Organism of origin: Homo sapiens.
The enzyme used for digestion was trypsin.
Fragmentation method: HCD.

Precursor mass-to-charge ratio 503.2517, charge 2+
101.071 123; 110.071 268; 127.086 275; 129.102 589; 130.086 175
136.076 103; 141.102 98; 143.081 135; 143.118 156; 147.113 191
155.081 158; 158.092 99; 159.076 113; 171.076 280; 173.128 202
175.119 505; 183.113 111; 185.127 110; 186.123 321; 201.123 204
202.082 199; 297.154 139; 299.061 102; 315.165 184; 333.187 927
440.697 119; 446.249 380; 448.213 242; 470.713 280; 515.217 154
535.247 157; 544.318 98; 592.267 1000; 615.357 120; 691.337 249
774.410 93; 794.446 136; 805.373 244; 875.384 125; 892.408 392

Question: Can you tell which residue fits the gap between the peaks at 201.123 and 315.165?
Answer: Delta = 114.042; match: asparagine (N) (residue mass 114.043).

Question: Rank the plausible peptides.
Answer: ISNVGSN(deam)SAR
Match probability: 99%

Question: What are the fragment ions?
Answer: {"y1-NH3": 158.09, "internal-SA": 159.08, "a2": 173.13, "y1": 175.12, "b2-H2O": 183.11, "b2": 201.12, "internal-SN": 202.08, "b3-H2O": 297.15, "b3": 315.17, "y3": 333.19, "y4": 448.21, "y5": 535.25, "y6": 592.27, "y7": 691.34, "y8": 805.37, "y9-NH3": 875.38, "y9": 892.41}